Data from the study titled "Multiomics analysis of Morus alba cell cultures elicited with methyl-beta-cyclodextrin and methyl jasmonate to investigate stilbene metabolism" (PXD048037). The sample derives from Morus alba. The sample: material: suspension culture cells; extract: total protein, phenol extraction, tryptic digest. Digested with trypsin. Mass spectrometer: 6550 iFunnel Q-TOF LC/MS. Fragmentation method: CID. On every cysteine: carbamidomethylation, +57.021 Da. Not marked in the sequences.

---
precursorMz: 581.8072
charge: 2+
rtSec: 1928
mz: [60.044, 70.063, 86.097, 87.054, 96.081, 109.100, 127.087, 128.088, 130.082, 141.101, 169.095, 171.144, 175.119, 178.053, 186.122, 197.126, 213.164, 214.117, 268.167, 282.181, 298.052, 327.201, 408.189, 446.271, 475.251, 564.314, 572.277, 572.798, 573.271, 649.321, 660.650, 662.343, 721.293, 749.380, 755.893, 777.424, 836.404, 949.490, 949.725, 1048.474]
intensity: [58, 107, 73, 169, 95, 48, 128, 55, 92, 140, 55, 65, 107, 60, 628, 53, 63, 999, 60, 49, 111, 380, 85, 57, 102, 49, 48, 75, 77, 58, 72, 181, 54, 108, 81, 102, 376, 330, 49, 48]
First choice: NVISSTDSAIR [confident, 99%]
Modified residues: none; Calculated mass: 1161.5990 Da; Mass error: +0.8 ppm; Explained intensity: 66%; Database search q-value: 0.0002; Observed mass: 1161.600 Da; Stretches of unproven order: N1-V2, T6-D7, S8-I10
Assigned peaks: 175.119 -> y1; 446.271 -> y4; 662.343 -> y6; 749.380 -> y7; 836.404 -> y8; 949.490 -> y9; 475.251 -> y9++; 214.117 -> b2; 327.201 -> b3; 87.054 -> a1; 186.122 -> a2; 572.798 -> precursor-H2O++; 60.044 -> immonium S; 86.097 -> immonium L/I